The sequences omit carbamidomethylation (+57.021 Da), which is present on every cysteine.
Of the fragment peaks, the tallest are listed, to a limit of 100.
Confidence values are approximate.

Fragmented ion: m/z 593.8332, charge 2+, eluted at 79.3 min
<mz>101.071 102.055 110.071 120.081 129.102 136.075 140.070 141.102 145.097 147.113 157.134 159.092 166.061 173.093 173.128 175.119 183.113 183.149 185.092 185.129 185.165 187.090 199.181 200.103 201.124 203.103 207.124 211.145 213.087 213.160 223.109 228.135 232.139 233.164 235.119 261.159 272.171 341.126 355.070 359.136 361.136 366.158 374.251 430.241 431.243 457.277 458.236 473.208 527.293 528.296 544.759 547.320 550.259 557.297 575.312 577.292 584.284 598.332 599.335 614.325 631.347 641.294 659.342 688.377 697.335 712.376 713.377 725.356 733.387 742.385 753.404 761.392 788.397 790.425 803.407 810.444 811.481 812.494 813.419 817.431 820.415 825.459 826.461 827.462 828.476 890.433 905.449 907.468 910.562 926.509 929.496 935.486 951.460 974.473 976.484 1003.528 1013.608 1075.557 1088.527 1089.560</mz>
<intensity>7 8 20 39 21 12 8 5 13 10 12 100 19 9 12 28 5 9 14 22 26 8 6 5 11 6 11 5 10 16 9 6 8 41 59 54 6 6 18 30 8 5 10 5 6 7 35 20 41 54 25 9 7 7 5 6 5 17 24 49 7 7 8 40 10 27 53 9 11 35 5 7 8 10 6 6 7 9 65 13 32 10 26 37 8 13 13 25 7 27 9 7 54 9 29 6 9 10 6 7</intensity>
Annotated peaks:
* 175.119 = y1 +R
* 458.236 = y4 +PAD
* 614.325 = y6 +GV
* 742.385 = y7 +Q
* 813.419 = y8 +A
* 926.509 = y9 +I
* 261.159 = b2 +FL
* 725.356 = y7-NH3
* 233.164 = a2
* 101.071 = immonium Q
* 120.081 = immonium F
Leading candidate: FLIAQGVPADR
Confidence: confident
PTMs: none; Elemental formula: C54H87N15O15; Mass error: +1.0 ppm; Precursor neutral mass: 1185.652 Da; Residues the ladder does not order: F1-L2, G6-V7, P8-D10
Probably mixed in: DGWLNAPPGTR/2 at m/z 592.30, with b3 359.136, y4 430.241, y5 527.293, y6 598.332, y7 712.376, y8 825.459

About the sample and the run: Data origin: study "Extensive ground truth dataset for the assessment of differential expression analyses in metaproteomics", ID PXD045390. Protease: trypsin. Data were collected with HCD fragmentation on Orbitrap Exploris 480.